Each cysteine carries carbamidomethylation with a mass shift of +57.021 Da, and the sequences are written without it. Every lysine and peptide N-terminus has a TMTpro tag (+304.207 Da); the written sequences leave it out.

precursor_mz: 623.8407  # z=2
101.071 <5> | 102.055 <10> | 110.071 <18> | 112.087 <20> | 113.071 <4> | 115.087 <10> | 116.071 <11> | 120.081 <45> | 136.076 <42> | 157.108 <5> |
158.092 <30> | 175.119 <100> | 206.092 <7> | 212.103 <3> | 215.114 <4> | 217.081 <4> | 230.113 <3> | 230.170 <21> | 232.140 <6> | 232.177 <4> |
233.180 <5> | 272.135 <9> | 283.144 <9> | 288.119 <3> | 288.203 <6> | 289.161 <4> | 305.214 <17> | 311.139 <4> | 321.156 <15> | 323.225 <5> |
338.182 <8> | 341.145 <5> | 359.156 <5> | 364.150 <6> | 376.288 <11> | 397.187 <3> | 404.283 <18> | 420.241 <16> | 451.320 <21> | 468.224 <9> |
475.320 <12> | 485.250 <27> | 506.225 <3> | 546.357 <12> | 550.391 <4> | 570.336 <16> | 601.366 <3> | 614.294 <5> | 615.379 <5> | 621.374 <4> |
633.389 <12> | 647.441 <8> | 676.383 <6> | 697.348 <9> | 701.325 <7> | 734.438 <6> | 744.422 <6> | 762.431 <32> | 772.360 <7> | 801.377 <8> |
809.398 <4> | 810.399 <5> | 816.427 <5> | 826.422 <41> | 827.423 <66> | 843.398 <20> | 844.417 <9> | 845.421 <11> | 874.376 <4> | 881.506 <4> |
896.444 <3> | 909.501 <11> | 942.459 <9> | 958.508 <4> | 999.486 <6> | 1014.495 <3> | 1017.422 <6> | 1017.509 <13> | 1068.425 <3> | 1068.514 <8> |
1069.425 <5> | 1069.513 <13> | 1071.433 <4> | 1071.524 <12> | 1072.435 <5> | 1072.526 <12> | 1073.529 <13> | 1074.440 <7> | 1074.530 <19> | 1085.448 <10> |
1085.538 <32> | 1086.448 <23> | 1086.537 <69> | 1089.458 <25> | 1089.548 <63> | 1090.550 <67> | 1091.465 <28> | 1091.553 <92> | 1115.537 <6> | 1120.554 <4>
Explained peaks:
m/z 175.119: y1
m/z 120.081: imm(F)
m/z 136.076: imm(Y)
m/z 762.431: b5
m/z 158.092: y1-17
m/z 485.250: y3
m/z 112.087: imm(R-17)
m/z 843.398: y7
m/z 404.283: b1
m/z 305.214: cleaved tag
m/z 321.156: y2-17
m/z 475.320: b2
m/z 633.389: b4
m/z 546.357: b3
m/z 909.501: b6
m/z 376.288: a1
m/z 102.055: imm(E)
m/z 468.224: y3-17
m/z 338.182: y2
m/z 772.360: y6
m/z 701.325: y5
m/z 364.150: internal-SEF
m/z 744.422: b5-18
m/z 734.438: a5
m/z 615.379: b4-18
m/z 359.156: internal-AASE
m/z 157.108: y1-18
m/z 614.294: y4
m/z 881.506: a6
m/z 212.103: internal-AAS-18
m/z 230.113: internal-AAS
m/z 288.119: internal-ASE
Potential peptides:
1. VAASEFYR | 0.99
Modified residues: only the fixed ones
Formula: C51[13C]7H88N12[15N]2O16
Mass error: -0.8 ppm
Explained intensity: 35%
Cleavages seen: 7 of 7
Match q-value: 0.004
Precursor neutral mass: 1245.667 Da
Residues the ladder does not order: none

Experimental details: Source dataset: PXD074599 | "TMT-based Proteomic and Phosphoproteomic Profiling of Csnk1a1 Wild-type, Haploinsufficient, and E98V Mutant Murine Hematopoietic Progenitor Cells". This sample is of Mus musculus origin. The study profiles the proteome and phosphoproteome of murine hematopoietic progenitor cells carrying different Csnk1a1 genotypes: wild type, heterozygous floxed, Cre-excised haploinsufficient (modelling del(5q) MDS) and the E98V point mutant. All genotypes were multiplexed with TMTpro 16-plex labelling, and the pooled peptides were high-pH fractionated, with phosphopeptides enriched for the phosphoproteome. Conditions of this sample: material: hematopoietic progenitor cells; extract: total proteome; mixed genotypes: Csnk1a1 wild type, heterozygous floxed, haploinsufficient, E98V mutant; fraction: 28. The proteins were cleaved with trypsin. Setup: Orbitrap Exploris 480, HCD.